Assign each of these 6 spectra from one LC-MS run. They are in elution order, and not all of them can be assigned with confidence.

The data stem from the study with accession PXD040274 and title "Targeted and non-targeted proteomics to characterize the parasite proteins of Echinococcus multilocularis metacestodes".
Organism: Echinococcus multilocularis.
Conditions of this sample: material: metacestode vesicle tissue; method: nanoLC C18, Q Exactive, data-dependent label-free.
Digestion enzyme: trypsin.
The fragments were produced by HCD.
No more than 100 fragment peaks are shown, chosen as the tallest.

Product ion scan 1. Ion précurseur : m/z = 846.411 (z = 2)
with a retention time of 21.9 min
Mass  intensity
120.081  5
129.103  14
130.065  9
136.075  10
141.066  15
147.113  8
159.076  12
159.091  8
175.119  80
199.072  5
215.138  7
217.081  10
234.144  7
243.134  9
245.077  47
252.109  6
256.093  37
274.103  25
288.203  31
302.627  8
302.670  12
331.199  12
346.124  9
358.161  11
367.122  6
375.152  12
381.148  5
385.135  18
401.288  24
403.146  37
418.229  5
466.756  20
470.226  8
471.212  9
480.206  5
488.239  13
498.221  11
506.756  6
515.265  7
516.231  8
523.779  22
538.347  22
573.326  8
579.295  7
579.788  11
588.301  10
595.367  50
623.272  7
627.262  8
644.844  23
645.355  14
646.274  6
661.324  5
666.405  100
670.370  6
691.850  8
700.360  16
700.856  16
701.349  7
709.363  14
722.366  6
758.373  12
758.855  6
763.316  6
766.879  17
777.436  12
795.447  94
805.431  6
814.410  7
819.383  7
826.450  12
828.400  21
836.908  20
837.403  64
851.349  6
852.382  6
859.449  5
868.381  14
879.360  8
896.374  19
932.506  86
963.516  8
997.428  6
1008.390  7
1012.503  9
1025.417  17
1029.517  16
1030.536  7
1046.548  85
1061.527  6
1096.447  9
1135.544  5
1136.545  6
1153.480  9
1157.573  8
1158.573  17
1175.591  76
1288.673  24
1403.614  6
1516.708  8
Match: GTDELENHEAGHLLR with an M+1 precursor
How sure: 99%
Mods: none; Formula: C70H111N23O26; Bond coverage: 13 of 14; Protein's organism: Echinococcus multilocularis; Observed mass: 1690.807 Da (M+1 peak)
Assignments: y1 +R (175.119); y2 +L (288.203); y3 +L (401.288); y4 +H (538.347); y5 +G (595.367); y6 +A (666.405); y7 +E (795.447); y8 +H (932.506); y8++ (466.756); y9 +N (1046.548); y9++ (523.779); y10 +E (1175.591); y10++ (588.301); y11 +L (1288.673); y11++ (644.844); y12++ +E (709.363); y13++ +D (766.879); b2 +GT (159.076); b3 +D (274.103); b4 +E (403.146); b5 +L (516.231); b8 +ENH (896.374); b9 +E (1025.417); b10 +A (1096.447); b11 +G (1153.480); b13 +HL (1403.614); b14 +L (1516.708); b14++ (758.855); y7-H2O (777.436); y9-NH3 (1029.517); y9-NH3++ (515.265); y10-H2O (1157.573); y10-NH3 (1158.573); y10-H2O++ (579.295); y10-NH3++ (579.788); y12-H2O++ (700.360); y12-NH3++ (700.856); b2-H2O (141.066); b3-H2O (256.093); b4-H2O (385.135); b5-H2O (498.221); b6-H2O (627.262); b9-NH3 (1008.390); a4 (375.152); a8 (868.381); a9 (997.428); p-H2O++ (836.908); p-NH3++ (837.403); internal TD-H2O (199.072); internal EL-CO (215.138); internal TD (217.081); internal EL (243.134); internal DE (245.077); internal NH (252.109); internal TDE (346.124); internal DEL (358.161)

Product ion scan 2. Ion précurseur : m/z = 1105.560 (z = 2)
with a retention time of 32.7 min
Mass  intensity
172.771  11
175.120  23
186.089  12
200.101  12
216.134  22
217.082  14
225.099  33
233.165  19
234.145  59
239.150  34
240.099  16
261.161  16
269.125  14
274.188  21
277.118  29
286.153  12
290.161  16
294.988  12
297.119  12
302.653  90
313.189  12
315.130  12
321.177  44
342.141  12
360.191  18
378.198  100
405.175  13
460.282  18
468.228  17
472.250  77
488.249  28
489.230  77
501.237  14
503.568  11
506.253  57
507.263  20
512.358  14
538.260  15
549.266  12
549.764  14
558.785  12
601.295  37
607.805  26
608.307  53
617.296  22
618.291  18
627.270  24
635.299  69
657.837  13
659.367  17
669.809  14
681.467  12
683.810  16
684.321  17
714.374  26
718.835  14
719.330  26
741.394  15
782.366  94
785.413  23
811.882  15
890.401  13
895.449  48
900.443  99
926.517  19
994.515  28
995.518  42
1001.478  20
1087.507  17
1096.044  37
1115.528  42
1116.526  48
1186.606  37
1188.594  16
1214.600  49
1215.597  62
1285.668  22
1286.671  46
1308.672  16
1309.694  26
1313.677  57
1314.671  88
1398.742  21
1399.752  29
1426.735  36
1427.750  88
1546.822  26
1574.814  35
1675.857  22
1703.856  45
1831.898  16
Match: VRTDEIADTNVVIFEQGSSK with an M+2 precursor
How sure: 95%
Close rivals: VRTDEIADTN(+0.98)VVIFEQGSSK with an M+1 precursor (5%)
A deamidated peptide is hard to tell from a heavier isotope of the unmodified one.
Mods: none; Formula: C94H154N26O35; Bond coverage: 15 of 19; Protein's organism: Echinococcus multilocularis; Observed mass: 2209.105 Da (M+2 peak)
Assignments (top candidate): y2 +SK (234.145); y3 +S (321.177); y4 +G (378.198); y5 +Q (506.253); y6 +E (635.299); y7 +F (782.366); y8 +I (895.449); y9 +V (994.515); y12 +TNV (1308.672); b4 (472.250); b5 +E (601.295); b6 +I (714.374); b7 +A (785.413); b8 +D (900.443); b9 +T (1001.478); b10 +N (1115.528); b11 +V (1214.600); b11++ (607.805); b12 +V (1313.677); b13 +I (1426.735); y2-H2O (216.134); y4-H2O (360.191); y5-H2O (488.249); y5-NH3 (489.230); y6-H2O (617.296); b2-NH3 (239.150); b10-H2O++ (549.266); b10-NH3++ (549.764); a11 (1186.606); a12 (1285.668); p-NH3++ (1096.044); internal TD (217.082); internal IF-CO (233.165); internal IF (261.161); internal FE (277.118); internal EQG-H2O (297.119); internal NVV (313.189); internal EQG (315.130); internal FEQ (405.175); b11++ isotope (608.307); y9 isotope (995.518); b10 isotope (1116.526); b11 isotope (1215.597); a12 isotope (1286.671); b12 isotope (1314.671); b13 isotope (1427.750)

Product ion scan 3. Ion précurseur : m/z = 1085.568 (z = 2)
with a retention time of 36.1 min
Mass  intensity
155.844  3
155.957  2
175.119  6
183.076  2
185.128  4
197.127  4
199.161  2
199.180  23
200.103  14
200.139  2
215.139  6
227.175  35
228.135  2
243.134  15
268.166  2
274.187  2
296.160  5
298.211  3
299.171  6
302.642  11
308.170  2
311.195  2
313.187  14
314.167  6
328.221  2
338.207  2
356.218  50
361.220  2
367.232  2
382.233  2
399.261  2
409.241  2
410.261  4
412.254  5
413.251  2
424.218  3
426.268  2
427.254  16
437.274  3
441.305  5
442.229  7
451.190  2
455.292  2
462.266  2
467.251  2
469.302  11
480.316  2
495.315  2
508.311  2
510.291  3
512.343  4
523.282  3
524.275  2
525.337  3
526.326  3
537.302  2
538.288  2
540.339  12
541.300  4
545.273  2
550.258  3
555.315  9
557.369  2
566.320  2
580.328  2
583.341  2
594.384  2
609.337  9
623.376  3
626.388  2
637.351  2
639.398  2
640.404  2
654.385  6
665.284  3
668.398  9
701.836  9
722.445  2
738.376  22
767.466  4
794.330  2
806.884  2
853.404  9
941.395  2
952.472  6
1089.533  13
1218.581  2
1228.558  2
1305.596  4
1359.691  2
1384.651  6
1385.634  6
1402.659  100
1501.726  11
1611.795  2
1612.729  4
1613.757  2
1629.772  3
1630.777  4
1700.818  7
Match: LLEIAQVPSEHVDEFTSVR with an M+1 precursor
How sure: 99%
Mods: none; Formula: C96H153N25O32; Bond coverage: 17 of 18; Protein's organism: Echinococcus multilocularis; Observed mass: 2169.121 Da (M+1 peak)
Assignments: y1 +R (175.119); y2 +V (274.187); y3 +S (361.220); y4 +T (462.266); y5 +F (609.337); y6 +E (738.376); y7 +D (853.404); y8 +V (952.472); y9 +H (1089.533); y9++ (545.273); y10 +E (1218.581); y11 +S (1305.596); y12 +P (1402.659); y12++ (701.836); y13 +V (1501.726); y14 +Q (1629.772); y15 +A (1700.818); b2 +LL (227.175); b3 +E (356.218); b4 +I (469.302); b5 +A (540.339); b6 +Q (668.398); b7 +V (767.466); y12-H2O (1384.651); y12-NH3 (1385.634); y14-NH3++ (806.884); b3-H2O (338.207); a2 (199.180); a3 (328.221); a4 (441.305); a5 (512.343); a6 (640.404); internal IA (185.128); internal VP (197.127); internal AQ (200.103); internal QV-CO (200.139); internal LE-CO (215.139); internal QV (228.135); internal LE (243.134); internal AQV (299.171); internal IAQ (313.187); internal IAQV (412.254); internal LEIA (427.254); internal EIAQ (442.229); internal PSEH (451.190); internal PSEHV (550.258); internal PSEHVD (665.284); y14 isotope (1630.777)

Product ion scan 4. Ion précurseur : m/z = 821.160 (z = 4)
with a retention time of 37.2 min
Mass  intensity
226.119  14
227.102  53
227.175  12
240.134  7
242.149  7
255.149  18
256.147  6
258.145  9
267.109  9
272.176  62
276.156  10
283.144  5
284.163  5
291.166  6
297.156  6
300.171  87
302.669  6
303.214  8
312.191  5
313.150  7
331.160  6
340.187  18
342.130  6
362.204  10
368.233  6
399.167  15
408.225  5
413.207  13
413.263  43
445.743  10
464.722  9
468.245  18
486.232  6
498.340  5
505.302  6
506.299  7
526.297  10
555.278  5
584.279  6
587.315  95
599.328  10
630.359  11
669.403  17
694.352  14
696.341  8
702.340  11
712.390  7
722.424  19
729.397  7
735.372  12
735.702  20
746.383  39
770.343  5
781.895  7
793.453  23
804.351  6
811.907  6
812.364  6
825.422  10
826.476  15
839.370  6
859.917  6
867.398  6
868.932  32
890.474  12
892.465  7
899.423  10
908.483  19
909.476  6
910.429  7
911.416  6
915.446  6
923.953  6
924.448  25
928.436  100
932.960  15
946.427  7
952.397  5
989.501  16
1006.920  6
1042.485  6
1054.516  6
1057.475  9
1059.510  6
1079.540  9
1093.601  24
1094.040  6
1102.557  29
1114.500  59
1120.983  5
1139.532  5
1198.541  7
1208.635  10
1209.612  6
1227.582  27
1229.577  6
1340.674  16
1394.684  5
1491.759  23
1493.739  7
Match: GSVSLNSMSTLPEIQSSAPWDGKDAPVIHEK with an M+1 precursor
How sure: 99%
Mods: none; Formula: C142H226N38O49S; Bond coverage: 18 of 30; Protein's organism: Echinococcus multilocularis; Observed mass: 3280.611 Da (M+1 peak)
Assignments: y2 +EK (276.156); y3 +H (413.207); y4 +I (526.297); y6 +PV (722.424); y7 +A (793.453); y8 +D (908.483); y10 +GK (1093.601); y11 +D (1208.635); y12 +W (1394.684); y13 +P (1491.759); y13++ (746.383); y14++ +A (781.895); y15++ +S (825.422); y16++ +S (868.932); y17++ +Q (932.960); y18++ +I (989.501); y20++ +PE (1102.557); y20+++ (735.372); y22++ +TL (1209.612); b4 (331.160); y2-H2O (258.145); y8-H2O (890.474); y8-H2O++ (445.743); y16-H2O++ (859.917); y17-H2O++ (923.953); y17-NH3++ (924.448); y20-NH3++ (1094.040); b3-H2O (226.119); b4-H2O (313.150); b10-H2O (946.427); b11-H2O (1059.510); internal TLP (312.191); internal LPE (340.187); internal PWD (399.167); internal PEIQ (468.245); internal PEIQS (555.278); internal PWDGK (584.279); y20+++ isotope (735.702)

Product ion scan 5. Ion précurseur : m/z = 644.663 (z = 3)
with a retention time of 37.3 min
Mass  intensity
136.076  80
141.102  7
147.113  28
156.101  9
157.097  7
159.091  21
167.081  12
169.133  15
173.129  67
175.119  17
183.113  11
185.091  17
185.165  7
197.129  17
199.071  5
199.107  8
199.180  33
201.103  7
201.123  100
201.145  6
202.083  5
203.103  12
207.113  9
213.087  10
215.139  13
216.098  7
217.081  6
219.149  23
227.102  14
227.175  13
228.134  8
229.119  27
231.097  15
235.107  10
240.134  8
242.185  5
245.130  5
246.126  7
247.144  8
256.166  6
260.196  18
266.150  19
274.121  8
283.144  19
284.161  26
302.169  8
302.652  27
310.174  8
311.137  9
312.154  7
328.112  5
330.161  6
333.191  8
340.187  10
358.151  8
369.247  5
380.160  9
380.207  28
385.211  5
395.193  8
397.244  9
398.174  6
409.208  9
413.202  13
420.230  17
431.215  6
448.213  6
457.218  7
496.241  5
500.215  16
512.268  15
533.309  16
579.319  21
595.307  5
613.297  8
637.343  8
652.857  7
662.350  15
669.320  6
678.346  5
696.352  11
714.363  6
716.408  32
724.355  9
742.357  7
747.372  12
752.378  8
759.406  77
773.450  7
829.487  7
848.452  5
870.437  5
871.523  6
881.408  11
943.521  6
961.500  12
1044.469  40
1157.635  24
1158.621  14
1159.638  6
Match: DIYFSFPVTIKDGHYK with an M+2 precursor
How sure: 50%
Observed mass: 1930.967 Da (M+2 peak)
Assignments: y1 +K (147.113); y2 +Y (310.174); y6 (747.372); y8 +TI (961.500); y10 +PV (1157.635); y10++ (579.319); y11++ +F (652.857); b2 +DI (229.119); a2 (201.123); internal GHY (358.151); internal YFS-H2O (380.160); internal YFS (398.174); imm Y (136.076)

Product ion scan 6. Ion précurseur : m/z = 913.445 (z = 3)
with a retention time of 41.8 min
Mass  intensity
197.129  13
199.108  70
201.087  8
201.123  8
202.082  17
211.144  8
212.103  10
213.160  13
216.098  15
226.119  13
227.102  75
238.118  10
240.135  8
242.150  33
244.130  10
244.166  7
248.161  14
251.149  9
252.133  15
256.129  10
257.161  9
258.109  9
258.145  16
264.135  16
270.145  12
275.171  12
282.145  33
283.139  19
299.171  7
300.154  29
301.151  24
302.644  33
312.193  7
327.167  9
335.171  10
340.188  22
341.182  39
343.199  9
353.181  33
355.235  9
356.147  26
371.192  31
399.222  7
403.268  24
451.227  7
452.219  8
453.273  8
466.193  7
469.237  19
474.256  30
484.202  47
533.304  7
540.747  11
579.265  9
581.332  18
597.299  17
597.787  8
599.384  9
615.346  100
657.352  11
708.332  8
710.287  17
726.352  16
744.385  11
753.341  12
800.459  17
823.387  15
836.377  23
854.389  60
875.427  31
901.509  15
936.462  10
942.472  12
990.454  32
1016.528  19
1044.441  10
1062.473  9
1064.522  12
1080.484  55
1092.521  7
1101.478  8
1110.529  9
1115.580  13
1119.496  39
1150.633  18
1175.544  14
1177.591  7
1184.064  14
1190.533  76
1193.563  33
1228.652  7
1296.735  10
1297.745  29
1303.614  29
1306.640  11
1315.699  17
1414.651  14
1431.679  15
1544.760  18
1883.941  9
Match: TPTAPEEQPEILQIAEDMEPDKQK with an M+1 precursor
How sure: 99%
Mods: none; Formula: C117H189N29O44S; Bond coverage: 16 of 23; Protein's organism: Echinococcus multilocularis; Observed mass: 2737.313 Da (M+1 peak)
Assignments: y2 +QK (275.171); y3 +K (403.268); y5 +PD (615.346); y6 +E (744.385); y7 +M (875.427); y8 +D (990.454); y9 +E (1119.496); y10 +A (1190.533); y11 +I (1303.614); y12 +Q (1431.679); y13 +L (1544.760); y16 +PEI (1883.941); y16++ (942.472); y20++ (1184.064); b2 +TP (199.108); b3 +T (300.154); b4 +A (371.192); b8 (854.389); b10 +PE (1080.484); b11 +I (1193.563); b12 +L (1306.640); y2-H2O (257.161); y2-NH3 (258.145); y5-H2O++ (299.171); y9-H2O (1101.478); y12-NH3 (1414.651); b3-H2O (282.145); b4-H2O (353.181); b8-H2O (836.377); b10-H2O (1062.473); b11-H2O (1175.544); a4 (343.199); internal AE (201.087); internal QP (226.119); internal PE (227.102); internal LQ (242.150); internal DK (244.130); internal PTA-H2O (252.133); internal EQ (258.109); internal PTA (270.145); internal PEI (340.188); internal PDK (341.182); internal ILQ (355.235); internal PEE (356.147); internal PEIL (453.273); internal PDKQ (469.237); internal PEEQ (484.202); internal PEILQ (581.332)